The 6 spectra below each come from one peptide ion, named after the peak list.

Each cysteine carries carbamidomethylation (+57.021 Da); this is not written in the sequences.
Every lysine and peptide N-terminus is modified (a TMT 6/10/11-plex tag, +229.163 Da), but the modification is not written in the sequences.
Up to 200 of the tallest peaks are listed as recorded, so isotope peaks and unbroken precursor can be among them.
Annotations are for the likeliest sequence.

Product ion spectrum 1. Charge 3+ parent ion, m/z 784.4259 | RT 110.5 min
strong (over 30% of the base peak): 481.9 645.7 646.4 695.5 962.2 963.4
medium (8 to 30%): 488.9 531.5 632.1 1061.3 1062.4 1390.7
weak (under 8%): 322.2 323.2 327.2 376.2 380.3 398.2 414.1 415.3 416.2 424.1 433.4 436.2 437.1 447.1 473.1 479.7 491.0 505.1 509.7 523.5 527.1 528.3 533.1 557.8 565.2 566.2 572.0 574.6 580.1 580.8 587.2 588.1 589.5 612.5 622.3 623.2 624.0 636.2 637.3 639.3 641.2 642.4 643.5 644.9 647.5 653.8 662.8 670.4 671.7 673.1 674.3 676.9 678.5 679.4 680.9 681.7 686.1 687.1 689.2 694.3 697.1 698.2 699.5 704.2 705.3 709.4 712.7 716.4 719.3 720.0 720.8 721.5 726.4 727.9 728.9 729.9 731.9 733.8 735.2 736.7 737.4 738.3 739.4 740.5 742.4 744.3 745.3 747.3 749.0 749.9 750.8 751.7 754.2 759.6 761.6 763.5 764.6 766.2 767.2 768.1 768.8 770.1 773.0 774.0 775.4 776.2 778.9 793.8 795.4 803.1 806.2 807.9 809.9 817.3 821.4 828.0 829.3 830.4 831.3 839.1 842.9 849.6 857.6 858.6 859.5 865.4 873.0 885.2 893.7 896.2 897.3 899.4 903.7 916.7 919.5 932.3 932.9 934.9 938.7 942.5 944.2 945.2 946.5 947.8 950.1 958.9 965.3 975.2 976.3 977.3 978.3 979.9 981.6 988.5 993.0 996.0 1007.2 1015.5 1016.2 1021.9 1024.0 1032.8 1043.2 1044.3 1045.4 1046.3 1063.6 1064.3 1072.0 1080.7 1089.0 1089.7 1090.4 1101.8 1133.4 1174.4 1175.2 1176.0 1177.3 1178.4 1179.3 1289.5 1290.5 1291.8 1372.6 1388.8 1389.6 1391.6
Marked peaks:
y2 +FR 322.2
y3 +N 436.2
y4 +E 565.2
y5 +A 636.2
y6 +T 737.4
y8 +PQ 962.2
y8^2 481.9
y9 +V 1061.3
y9^2 531.5
b4 716.4
b5 +L 829.3
b6 +F 976.3
b6^2 488.9
b9^2 +SNI 645.7
b10 +V 1389.6
b10^2 695.5
b13^2 +PQT 858.6
b17^2 1089.0
y3 iso1 437.1
y4 iso1 566.2
y5 iso1 637.3
y6 iso1 738.3
b5 iso1 830.4
y8 iso1 963.4
b6 iso1 977.3
y9 iso1 1062.4
b10 iso1 1390.7
Possible peptides:
* IIMELFSNIVPQTAENFR [99%]
Bond coverage: 11 of 17
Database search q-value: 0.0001
Protein: E3 SUMO-protein ligase RanBP2 (Ranbp2, Q9ERU9)
Precursor neutral mass: 2350.256 Da

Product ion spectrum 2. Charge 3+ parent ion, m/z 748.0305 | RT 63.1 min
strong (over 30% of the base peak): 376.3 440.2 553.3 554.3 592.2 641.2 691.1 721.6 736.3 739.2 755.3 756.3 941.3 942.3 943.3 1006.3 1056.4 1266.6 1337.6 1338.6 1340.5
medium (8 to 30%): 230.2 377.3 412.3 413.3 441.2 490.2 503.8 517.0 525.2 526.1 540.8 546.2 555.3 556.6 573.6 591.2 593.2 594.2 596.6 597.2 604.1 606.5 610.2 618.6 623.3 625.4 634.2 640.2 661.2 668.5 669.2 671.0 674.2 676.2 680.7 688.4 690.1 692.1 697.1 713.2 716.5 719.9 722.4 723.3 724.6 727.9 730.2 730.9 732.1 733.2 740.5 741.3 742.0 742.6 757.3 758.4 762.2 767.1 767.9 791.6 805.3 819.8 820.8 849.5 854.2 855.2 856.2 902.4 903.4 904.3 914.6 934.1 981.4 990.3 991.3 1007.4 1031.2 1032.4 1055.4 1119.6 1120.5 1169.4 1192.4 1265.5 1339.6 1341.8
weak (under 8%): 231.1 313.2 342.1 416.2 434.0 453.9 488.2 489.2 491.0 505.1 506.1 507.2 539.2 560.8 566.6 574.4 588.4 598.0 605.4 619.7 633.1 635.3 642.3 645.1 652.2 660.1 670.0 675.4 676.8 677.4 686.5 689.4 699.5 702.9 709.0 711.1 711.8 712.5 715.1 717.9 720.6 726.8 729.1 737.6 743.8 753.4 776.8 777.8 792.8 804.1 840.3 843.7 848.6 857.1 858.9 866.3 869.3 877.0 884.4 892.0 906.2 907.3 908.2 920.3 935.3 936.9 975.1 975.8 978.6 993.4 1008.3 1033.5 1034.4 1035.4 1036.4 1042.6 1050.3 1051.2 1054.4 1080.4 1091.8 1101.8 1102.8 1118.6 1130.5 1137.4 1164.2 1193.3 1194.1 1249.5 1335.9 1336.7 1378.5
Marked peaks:
y2 +NK 490.2
y3 +N 604.1
y4 +S 691.1
y5 +A 762.2
y6 +S 849.5
y8 +SG 993.4
y10^2 +WG 618.6
b7 1006.3
b8 +W 1192.4
b8^2 596.6
b9 +G 1249.5
b9^2 625.4
b11^2 +SG 697.1
b14^2 +SAS 819.8
b16^2 +NN 934.1
y1 or a2 376.3
y11^2 or b10^2 668.5
y2 iso1 491.0
b7 iso1 1007.4
b8 iso1 1193.3
Possible peptides:
* SSDSWDVWGSGSASNNK [90%]
Bond coverage: 9 of 16
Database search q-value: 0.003
Protein: ADP-ribosylation factor GTPase-activating protein 1 (Arfgap1, Q9EPJ9)
Precursor neutral mass: 2241.070 Da

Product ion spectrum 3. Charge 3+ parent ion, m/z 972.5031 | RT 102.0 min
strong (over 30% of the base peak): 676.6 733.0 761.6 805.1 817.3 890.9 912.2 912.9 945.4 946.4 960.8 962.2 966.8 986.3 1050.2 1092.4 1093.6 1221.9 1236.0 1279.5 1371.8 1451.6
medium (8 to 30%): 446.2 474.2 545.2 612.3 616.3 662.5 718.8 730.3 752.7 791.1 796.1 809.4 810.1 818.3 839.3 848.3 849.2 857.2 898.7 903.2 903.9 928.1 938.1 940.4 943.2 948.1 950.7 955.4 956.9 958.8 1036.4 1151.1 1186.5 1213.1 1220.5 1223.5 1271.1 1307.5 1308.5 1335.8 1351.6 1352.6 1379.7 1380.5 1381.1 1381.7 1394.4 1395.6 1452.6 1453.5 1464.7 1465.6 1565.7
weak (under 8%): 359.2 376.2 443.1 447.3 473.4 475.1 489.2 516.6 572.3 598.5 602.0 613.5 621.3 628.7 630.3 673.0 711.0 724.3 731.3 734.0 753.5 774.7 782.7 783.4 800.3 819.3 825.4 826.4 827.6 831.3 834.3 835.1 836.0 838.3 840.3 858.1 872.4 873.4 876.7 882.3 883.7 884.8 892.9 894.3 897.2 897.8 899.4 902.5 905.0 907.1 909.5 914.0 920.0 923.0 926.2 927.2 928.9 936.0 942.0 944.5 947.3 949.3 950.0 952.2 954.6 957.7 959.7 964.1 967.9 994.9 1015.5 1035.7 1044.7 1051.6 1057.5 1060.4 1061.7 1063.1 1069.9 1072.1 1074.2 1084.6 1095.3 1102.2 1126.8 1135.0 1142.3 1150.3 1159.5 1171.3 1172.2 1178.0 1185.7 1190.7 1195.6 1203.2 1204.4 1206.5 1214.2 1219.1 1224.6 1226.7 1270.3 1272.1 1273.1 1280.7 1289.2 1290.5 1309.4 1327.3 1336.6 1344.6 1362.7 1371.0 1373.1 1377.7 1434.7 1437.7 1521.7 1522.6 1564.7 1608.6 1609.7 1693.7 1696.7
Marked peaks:
y4 446.2
y5 +V 545.2
y6 +A 616.3
y7 +N 730.3
y8 +S 817.3
y9 +Q 945.4
y10 +F 1092.4
y11 +Q 1220.5
y12 +S 1307.5
y13 +S 1394.4
y14 +G 1451.6
y15 +L 1564.7
y22^2 1221.9
b2 +ED 474.2
b5 +RPV 826.4
b7 +SF 1060.4
b8 +Y 1223.5
b9 +Q 1351.6
b9^2 676.6
b10 +L 1464.7
b10^2 733.0
b11 +G 1521.7
b11^2 761.6
b12 +S 1608.6
b12^2 805.1
b13^2 +S 848.3
b14^2 +Q 912.9
b15^2 +F 986.3
b16^2 +Q 1050.2
b17^2 +S 1093.6
b19^2 +NA 1186.5
b20^2 +V 1236.0
b22^2 +SL 1335.8
y19-H2O^2 1036.4
b8-NH3 1206.5
b13-H2O^2 839.3
b8^2 or b3-H2O 612.3
y23^2 or b21^2 1279.5
y4 iso1 447.3
b2 iso1 475.1
y7 iso1 731.3
y8 iso1 818.3
b5 iso1 827.6
b8 iso1 1224.6
y12 iso1 1308.5
b9 iso1 1352.6
y14 iso1 1452.6
b10 iso1 1465.6
b11 iso1 1522.6
b12 iso1 1609.7
Possible peptides:
* EDRPVSFYQLGSSQFQSNAVSLAR [99%]
Bond coverage: 17 of 23
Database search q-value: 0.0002
Protein: Arf-GAP with SH3 domain, ANK repeat and PH domain-containing protein 2 (Asap2, Q7SIG6)
Precursor neutral mass: 2914.487 Da

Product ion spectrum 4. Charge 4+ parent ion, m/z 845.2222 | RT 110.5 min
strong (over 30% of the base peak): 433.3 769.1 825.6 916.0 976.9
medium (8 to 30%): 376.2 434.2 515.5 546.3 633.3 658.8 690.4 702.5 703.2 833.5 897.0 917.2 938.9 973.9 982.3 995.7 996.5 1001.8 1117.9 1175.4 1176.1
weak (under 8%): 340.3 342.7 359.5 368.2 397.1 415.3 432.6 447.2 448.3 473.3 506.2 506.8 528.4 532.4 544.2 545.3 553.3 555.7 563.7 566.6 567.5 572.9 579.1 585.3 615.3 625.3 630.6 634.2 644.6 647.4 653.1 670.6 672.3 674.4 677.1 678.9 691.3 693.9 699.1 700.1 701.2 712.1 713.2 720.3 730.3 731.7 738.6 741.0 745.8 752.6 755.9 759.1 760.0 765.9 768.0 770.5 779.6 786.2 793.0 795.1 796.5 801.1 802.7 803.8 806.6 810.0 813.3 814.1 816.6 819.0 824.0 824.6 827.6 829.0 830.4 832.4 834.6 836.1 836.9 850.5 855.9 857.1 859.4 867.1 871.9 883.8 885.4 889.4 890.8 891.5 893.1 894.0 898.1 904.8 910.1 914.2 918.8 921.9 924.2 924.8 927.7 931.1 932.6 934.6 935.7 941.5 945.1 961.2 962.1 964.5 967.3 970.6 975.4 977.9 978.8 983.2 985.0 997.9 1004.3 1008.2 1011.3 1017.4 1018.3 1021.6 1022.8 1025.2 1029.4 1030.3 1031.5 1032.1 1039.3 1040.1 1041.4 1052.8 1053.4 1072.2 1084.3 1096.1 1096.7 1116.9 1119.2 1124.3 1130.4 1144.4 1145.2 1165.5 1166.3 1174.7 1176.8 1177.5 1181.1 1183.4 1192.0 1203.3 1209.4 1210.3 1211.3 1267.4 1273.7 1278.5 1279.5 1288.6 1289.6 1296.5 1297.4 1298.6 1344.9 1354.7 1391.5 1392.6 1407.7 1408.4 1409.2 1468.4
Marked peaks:
y1 +K 376.2
y2 +G 433.3
y3 +L 546.3
y5 +GS 690.4
y8^2 +PEL 515.5
b10^2 769.1
b11^2 +L 825.6
b17^2 1117.9
b18^2 +D 1175.4
y5-H2O 672.3
b7^2 or y4 633.3
y2 iso1 434.2
y5 iso1 691.3
Possible peptides:
* KYDLESASAILPSSALEDPELGSLGK [99%]
Bond coverage: 8 of 25
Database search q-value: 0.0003
Protein: Rab11 family-interacting protein 5 (Rab11fip5, Q8R361)
Precursor neutral mass: 3376.860 Da

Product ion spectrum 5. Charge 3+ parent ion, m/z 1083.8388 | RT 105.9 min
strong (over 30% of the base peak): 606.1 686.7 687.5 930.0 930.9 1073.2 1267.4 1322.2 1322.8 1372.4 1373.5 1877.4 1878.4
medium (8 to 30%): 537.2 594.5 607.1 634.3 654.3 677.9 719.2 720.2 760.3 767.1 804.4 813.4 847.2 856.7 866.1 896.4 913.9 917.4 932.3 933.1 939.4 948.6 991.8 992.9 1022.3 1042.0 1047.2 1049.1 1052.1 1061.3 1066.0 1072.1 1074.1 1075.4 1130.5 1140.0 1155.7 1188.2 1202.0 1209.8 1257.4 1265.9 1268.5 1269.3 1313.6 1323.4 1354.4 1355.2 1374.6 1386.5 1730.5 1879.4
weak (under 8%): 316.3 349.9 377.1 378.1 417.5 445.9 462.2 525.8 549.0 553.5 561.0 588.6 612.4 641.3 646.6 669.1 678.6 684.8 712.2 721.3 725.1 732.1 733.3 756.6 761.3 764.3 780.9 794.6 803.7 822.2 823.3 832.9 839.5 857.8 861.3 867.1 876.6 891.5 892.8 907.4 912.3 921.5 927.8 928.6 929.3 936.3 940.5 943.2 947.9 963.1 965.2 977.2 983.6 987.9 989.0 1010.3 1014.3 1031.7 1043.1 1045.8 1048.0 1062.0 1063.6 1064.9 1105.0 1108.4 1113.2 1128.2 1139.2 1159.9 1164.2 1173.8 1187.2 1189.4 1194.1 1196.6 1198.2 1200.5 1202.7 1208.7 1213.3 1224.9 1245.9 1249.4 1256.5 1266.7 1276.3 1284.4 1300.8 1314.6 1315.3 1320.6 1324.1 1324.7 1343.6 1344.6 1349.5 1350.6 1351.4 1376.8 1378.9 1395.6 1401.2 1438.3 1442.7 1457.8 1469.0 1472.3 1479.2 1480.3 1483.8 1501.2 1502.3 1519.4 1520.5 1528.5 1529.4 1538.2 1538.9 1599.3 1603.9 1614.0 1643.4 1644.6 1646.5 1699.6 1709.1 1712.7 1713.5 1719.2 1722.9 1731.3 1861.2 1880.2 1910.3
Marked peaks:
y5 549.0
y6 +G 606.1
y7 +I 719.2
y8 +Q 847.2
y10^2 +PE 537.2
y11 +D 1188.2
y13 +PS 1372.4
y13^2 686.7
y14^2 +F 760.3
y18^2 948.6
y19^2 +S 991.8
y20^2 +Y 1073.2
b1 +F 377.1
b3 +PS 561.0
b7 932.3
b10 +DGY 1267.4
b10^2 634.3
b11 +S 1354.4
b13 +SS 1528.5
b15 +DS 1730.5
b15^2 866.1
b21^2 1202.0
b22^2 +Q 1265.9
b23^2 +I 1322.8
b10-H2O 1249.4
b14-H2O^2 813.4
b15-H2O^2 856.7
b18-H2O^2 1022.3
b16^2 or y18-H2O^2 939.4
y6 iso1 607.1
y7 iso1 720.2
b7 iso1 933.1
y11 iso1 1189.4
b10 iso1 1268.5
b11 iso1 1355.2
y13 iso1 1373.5
b15 iso1 1731.3
Possible peptides:
* FPSGNTVDGYSSSDSFPSDPEQIGSSVTR [99%]
Bond coverage: 15 of 28
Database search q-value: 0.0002
Protein: RalBP1-associated Eps domain-containing protein 1 (Reps1, O54916)
Precursor neutral mass: 3248.495 Da

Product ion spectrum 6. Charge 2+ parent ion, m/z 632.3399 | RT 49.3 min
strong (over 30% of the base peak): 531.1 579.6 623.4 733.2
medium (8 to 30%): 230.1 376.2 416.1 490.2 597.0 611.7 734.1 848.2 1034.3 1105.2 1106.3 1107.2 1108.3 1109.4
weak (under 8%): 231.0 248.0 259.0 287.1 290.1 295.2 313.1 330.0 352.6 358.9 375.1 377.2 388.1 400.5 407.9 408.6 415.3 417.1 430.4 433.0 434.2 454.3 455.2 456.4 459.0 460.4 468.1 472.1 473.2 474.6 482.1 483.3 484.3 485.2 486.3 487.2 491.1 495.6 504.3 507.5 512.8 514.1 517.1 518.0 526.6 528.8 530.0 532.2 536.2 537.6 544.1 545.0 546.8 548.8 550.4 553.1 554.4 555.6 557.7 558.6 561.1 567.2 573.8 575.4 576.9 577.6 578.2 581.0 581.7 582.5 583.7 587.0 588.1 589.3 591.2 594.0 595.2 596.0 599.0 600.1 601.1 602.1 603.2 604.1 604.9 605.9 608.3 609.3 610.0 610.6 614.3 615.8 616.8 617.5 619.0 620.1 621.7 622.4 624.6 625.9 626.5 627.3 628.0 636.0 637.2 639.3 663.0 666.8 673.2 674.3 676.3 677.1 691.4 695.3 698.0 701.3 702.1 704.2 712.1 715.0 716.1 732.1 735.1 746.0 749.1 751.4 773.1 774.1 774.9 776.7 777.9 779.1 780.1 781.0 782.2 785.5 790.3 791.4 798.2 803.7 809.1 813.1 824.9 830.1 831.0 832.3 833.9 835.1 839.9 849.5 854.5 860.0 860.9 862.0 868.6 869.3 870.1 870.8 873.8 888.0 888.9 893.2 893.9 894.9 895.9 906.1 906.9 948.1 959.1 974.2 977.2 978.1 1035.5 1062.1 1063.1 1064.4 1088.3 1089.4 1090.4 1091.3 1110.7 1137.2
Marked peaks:
y1 +K 376.2
y2 +N 490.2
y3 +W 676.3
y4 +G 733.2
y5 +D 848.2
y6 +E 977.2
b1 +G 287.1
b2 +E 416.1
b3 +D 531.1
b4 +G 588.1
b5 +W 774.1
y2-NH3 473.2
b6-H2O 870.1
a2 388.1
parent-H2O^2 623.4
y1 iso1 377.2
y2 iso1 491.1
b3 iso1 532.2
b4 iso1 589.3
y4 iso1 734.1
b5 iso1 774.9
y6 iso1 978.1
Possible peptides:
* GEDGWNK [99%]
Bond coverage: 6 of 6
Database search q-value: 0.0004
Protein: E3 SUMO-protein ligase RanBP2 (Ranbp2, Q9ERU9)
Precursor neutral mass: 1262.665 Da

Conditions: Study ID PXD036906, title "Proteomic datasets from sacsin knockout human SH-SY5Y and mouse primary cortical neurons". The analysed material came from Mus musculus. Digestion protease: trypsin. Fragmentation was carried out by CID. Fragment m/z values are accurate only to about 0.5.